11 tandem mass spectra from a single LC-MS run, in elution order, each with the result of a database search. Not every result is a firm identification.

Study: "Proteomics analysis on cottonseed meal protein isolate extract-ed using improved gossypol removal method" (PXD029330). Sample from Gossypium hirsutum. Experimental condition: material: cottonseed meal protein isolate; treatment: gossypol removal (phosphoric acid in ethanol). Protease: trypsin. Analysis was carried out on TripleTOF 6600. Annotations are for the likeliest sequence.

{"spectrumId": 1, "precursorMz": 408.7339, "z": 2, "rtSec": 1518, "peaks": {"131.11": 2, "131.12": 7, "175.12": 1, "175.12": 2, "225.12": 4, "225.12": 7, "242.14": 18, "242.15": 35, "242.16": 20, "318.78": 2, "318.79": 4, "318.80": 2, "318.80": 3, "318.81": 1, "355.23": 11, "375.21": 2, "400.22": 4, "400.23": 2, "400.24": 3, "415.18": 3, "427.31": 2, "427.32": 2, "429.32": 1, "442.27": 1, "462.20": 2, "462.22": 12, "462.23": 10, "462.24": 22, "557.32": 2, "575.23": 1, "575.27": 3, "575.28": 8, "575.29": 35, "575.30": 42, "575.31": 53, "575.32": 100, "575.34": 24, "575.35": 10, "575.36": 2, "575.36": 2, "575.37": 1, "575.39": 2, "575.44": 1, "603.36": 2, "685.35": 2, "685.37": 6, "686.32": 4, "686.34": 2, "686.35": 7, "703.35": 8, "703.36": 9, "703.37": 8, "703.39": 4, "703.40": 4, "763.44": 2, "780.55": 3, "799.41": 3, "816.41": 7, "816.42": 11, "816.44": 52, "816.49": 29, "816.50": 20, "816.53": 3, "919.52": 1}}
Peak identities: 175.12 -> y1+, 462.23 -> y4+, 575.31 -> y5+, 703.37 -> y6+, 242.15 -> b2+, 355.23 -> b3+, 442.27 -> b4+, 685.37 -> y6-H2O+, 686.34 -> y6-NH3+, 225.12 -> b2-NH3+, 400.22 -> prec-NH3++
Best candidate: LQLSAER
Conf.: 95%
Monoisotopic mass: 815.4501 Da
Bonds covered: 5 of 6
Neutral mass: 815.453 Da

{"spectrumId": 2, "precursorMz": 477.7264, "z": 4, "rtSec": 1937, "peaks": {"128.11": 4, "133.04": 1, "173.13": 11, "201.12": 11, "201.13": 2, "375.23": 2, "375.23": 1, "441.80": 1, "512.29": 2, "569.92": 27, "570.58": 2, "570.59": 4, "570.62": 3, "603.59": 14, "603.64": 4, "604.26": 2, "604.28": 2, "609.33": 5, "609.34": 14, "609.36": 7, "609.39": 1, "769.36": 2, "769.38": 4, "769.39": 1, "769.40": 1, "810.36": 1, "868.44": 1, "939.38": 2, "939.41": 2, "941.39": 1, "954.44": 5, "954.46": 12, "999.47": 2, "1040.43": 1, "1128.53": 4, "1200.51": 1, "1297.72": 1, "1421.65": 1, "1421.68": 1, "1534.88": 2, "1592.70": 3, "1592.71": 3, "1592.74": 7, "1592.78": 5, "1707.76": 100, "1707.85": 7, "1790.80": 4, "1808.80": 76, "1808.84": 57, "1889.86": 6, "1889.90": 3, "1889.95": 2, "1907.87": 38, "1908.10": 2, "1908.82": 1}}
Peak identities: 375.23 -> y3+, 512.29 -> y4+, 609.34 -> y5+, 769.38 -> y6+, 868.44 -> y7+, 999.47 -> y8+, 1128.53 -> y9+, 1421.68 -> y12+, 1592.74 -> y14+, 1707.76 -> y15+, 569.92 -> y15+++, 1808.80 -> y16+, 201.12 -> b2+, 1040.43 -> b10+, 1790.80 -> y16-H2O+, 173.13 -> a2+, 954.44 -> prec++, 1907.87 -> prec+, 133.04 -> imm C(cam)
Best candidate: VTDGNGHVEMVC(+57.02)PHLSR
Conf.: 99%
Monoisotopic mass: 1906.8778 Da
Bonds covered: 11 of 16
Neutral mass: 1906.876 Da

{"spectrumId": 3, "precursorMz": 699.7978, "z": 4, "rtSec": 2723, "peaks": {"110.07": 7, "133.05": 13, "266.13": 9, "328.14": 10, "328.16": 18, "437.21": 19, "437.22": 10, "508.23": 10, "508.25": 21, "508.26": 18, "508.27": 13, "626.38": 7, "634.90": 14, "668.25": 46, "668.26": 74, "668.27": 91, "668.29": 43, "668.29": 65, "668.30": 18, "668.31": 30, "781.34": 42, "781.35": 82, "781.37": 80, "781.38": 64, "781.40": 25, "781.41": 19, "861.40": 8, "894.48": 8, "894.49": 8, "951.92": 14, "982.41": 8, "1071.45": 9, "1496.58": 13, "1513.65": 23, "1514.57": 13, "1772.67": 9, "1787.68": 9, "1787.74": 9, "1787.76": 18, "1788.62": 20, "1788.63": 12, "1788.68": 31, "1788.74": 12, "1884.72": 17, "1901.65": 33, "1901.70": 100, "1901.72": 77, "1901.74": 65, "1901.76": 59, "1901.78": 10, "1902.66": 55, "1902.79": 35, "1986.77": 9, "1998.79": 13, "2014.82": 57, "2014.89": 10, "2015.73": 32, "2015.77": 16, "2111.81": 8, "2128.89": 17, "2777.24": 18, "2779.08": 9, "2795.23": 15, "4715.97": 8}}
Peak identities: 437.21 -> y3+, 508.25 -> y4+, 668.29 -> y5+, 781.37 -> y6+, 266.13 -> b2+, 1787.68 -> b15+, 1901.72 -> b16+, 2014.82 -> b17+, 1496.58 -> b13-NH3+, 1884.72 -> b16-NH3+, 110.07 -> imm H
Best candidate: HQEEEEQGRESSSC(+57.02)NNLLC(+57.02)AFDR with an M+1 precursor
Conf.: 50%
Lower-ranked matches: HQEEEEQGRESSSC(+57.02)N(+0.98)NLLC(+57.02)AFDR (10%); HQEEEEQ(+0.98)GRESSSC(+57.02)NNLLC(+57.02)AFDR (10%); HQEEEEQGR(+0.98)ESSSC(+57.02)NNLLC(+57.02)AFDR (5%)
Neutral mass: 2795.162 Da (M+1 peak)

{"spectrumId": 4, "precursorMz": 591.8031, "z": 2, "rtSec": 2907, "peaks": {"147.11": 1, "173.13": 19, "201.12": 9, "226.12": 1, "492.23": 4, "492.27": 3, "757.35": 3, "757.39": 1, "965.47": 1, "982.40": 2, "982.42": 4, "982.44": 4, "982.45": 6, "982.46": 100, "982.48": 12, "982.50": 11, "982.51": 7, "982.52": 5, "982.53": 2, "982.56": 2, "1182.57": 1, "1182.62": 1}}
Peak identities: 147.11 -> y1+, 982.48 -> y8+, 201.12 -> b2+, 965.47 -> y8-NH3+, 173.13 -> a2+
Best candidate: TVPQNFAFMK
Conf.: 45%
Neutral mass: 1181.592 Da

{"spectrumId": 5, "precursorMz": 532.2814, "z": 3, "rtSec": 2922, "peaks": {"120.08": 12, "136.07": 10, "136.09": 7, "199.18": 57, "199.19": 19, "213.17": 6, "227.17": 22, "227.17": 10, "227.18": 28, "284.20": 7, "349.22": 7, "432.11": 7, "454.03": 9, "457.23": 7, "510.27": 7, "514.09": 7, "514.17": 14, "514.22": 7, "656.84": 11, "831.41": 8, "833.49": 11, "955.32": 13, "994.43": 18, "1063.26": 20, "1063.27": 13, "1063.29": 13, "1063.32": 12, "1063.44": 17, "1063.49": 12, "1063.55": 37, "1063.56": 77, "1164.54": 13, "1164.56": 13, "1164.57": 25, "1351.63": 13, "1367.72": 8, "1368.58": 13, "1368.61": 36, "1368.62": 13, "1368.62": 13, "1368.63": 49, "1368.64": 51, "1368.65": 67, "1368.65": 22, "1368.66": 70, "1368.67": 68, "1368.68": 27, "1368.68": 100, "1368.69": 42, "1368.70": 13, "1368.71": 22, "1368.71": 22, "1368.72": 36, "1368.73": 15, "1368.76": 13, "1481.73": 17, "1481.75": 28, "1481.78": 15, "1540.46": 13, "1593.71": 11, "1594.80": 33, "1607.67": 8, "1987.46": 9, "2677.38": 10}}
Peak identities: no assignments
Best candidate: none found
Neutral mass: 1593.822 Da

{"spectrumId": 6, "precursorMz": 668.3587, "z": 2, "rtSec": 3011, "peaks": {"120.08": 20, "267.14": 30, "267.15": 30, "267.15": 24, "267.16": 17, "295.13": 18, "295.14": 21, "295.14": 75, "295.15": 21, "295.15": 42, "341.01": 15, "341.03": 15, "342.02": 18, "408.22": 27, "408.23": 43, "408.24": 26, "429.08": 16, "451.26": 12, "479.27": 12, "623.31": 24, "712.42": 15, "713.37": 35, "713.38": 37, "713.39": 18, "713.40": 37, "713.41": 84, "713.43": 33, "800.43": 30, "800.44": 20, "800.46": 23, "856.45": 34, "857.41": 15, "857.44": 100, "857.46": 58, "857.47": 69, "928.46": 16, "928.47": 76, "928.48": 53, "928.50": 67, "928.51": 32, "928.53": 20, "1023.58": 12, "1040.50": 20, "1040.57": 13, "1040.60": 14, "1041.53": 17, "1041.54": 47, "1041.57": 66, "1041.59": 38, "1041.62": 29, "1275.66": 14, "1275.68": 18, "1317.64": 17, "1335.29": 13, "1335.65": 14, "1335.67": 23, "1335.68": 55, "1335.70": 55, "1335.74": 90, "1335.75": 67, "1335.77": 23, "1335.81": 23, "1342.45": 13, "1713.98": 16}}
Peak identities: 713.40 -> y7+, 800.43 -> y8+, 857.44 -> y9+, 928.48 -> y10+, 1041.57 -> y11+, 295.14 -> b2+, 408.23 -> b3+, 479.27 -> b4+, 623.31 -> b6+, 267.15 -> a2+, 1335.70 -> prec+, 120.08 -> imm F
Best candidate: FFLAGSPQ(+0.98)GGVVR
Conf.: 70%
Neutral mass: 1334.703 Da

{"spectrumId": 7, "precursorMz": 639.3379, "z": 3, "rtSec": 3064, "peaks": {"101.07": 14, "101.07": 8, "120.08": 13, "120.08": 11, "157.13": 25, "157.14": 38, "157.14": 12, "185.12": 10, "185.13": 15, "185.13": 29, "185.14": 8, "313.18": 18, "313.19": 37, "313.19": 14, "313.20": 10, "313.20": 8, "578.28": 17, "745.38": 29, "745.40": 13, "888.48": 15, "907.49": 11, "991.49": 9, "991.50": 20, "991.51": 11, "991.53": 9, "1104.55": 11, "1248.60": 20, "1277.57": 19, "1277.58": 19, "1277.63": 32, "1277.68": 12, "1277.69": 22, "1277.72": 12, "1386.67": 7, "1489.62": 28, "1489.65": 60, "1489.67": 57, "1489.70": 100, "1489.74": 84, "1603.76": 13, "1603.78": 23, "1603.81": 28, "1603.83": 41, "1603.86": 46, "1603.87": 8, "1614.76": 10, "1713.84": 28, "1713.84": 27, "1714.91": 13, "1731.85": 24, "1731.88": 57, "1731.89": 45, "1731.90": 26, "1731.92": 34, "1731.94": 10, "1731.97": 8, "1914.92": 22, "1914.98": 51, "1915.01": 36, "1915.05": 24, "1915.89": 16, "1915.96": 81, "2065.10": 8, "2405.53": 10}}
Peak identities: no assignments
Best candidate: none found
Neutral mass: 1914.992 Da

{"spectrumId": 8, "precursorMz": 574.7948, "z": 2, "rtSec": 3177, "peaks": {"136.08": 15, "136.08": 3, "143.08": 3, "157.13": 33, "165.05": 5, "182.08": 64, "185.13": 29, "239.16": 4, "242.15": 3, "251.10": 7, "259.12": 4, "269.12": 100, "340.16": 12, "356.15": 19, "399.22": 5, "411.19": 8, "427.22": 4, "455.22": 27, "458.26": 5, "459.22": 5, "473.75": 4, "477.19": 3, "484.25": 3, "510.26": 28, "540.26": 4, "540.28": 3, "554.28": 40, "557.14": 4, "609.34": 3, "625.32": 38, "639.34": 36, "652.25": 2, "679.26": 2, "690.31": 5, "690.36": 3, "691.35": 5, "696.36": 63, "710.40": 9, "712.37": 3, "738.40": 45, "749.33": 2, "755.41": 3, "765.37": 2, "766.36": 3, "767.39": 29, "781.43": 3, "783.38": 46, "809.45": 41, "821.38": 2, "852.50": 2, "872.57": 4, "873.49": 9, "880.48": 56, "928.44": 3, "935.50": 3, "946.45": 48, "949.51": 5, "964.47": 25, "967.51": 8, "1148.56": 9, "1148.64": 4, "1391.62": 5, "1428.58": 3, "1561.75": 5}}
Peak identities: 182.08 -> y1+, 269.12 -> y2+, 411.19 -> y4+, 510.26 -> y5+, 609.34 -> y6+, 964.47 -> y9+, 185.13 -> b2+, 540.26 -> b5+, 639.34 -> b6+, 738.40 -> b7+, 809.45 -> b8+, 880.48 -> b9+, 967.51 -> b10+, 251.10 -> y2-H2O+, 946.45 -> y9-H2O+, 949.51 -> b10-H2O+, 157.13 -> a2+, 143.08 -> int. AA, 242.15 -> int. VAA, 356.15 -> int. PEE, 455.22 -> int. PEEV, 554.28 -> int. PEEVV, 625.32 -> int. PEEVVA, 136.08 -> imm Y
Best candidate: ALPEEVVAASY
Conf.: 99%
Monoisotopic mass: 1147.5761 Da
Bonds covered: 7 of 10
Neutral mass: 1147.575 Da

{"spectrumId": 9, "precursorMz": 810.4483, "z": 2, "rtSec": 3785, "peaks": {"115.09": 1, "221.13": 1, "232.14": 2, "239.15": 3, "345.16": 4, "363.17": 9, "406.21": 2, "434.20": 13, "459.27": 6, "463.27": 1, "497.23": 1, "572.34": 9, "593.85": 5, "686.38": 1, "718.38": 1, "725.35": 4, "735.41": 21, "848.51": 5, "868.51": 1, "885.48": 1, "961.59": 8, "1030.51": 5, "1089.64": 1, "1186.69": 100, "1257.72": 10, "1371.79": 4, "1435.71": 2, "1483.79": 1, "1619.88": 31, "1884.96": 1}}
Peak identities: 232.14 -> y2+, 459.27 -> y4+, 572.34 -> y5+, 735.41 -> y6+, 848.51 -> y7+, 961.59 -> y8+, 1089.64 -> y9+, 1186.69 -> y10+, 593.85 -> y10++, 1257.72 -> y11+, 1371.79 -> y12+, 686.38 -> y12++, 363.17 -> b3+, 434.20 -> b4+, 885.48 -> b8+, 718.38 -> y6-NH3+, 345.16 -> b3-H2O+, 1619.88 -> prec+
Best candidate: FTNAPQLLYIVQGR
Conf.: 99%
Monoisotopic mass: 1618.8831 Da
Bonds covered: 10 of 13
Neutral mass: 1618.882 Da

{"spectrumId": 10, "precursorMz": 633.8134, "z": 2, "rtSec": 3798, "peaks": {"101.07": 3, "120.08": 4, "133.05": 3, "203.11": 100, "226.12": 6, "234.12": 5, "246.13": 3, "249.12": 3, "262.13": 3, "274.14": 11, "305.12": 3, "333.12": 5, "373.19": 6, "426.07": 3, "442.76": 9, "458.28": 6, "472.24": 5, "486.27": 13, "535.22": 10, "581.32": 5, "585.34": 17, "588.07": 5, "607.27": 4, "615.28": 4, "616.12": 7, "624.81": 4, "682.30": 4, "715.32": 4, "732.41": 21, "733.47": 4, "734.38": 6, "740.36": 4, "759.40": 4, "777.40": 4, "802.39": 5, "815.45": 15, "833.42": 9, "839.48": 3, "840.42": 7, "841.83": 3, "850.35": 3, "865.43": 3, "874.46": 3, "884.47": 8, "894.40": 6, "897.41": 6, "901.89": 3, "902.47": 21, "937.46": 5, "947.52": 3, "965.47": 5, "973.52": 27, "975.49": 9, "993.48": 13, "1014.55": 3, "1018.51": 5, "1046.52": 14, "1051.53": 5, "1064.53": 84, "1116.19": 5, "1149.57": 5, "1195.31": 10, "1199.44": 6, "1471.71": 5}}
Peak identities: 203.11 -> y2+, 274.14 -> y3+, 535.22 -> y5+, 585.34 -> b5+, 732.41 -> b6+, 993.48 -> b8+, 1064.53 -> b9+, 1149.57 -> y10-H2O+, 815.45 -> b7-H2O+, 975.49 -> b8-H2O+, 1046.52 -> b9-H2O+, 624.81 -> prec-H2O++, 333.12 -> int. TC(+57.02)A, 373.19 -> int. PQF, 486.27 -> int. PQFL, 120.08 -> imm F
Best candidate: VPQFLFTC(+57.02)APS
Conf.: 55%
Neutral mass: 1265.612 Da

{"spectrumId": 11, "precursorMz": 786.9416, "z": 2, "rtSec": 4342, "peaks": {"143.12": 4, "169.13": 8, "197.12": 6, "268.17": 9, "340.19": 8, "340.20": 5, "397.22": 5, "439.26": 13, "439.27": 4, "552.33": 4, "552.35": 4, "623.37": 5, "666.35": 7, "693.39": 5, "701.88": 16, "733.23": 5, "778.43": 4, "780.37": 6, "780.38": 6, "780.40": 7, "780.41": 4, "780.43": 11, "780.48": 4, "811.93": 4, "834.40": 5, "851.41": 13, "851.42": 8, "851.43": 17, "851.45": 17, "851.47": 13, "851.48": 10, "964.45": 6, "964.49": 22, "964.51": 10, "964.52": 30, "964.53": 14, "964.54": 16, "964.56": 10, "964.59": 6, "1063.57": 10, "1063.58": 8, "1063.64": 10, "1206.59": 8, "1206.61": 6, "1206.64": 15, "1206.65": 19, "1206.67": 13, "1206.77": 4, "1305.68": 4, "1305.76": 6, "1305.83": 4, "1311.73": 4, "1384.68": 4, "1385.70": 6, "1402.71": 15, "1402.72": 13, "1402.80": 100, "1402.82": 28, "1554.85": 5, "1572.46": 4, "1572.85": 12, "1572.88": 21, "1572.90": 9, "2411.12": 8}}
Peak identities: 666.35 -> y6+, 780.40 -> y7+, 851.43 -> y8+, 964.52 -> y9+, 1063.58 -> y10+, 1311.73 -> b13+, 834.40 -> y8-NH3+, 778.43 -> prec-NH3++
Best candidate: (+28.03)-GLPVDVLANSFGISR
Conf.: 40%
Neutral mass: 1571.869 Da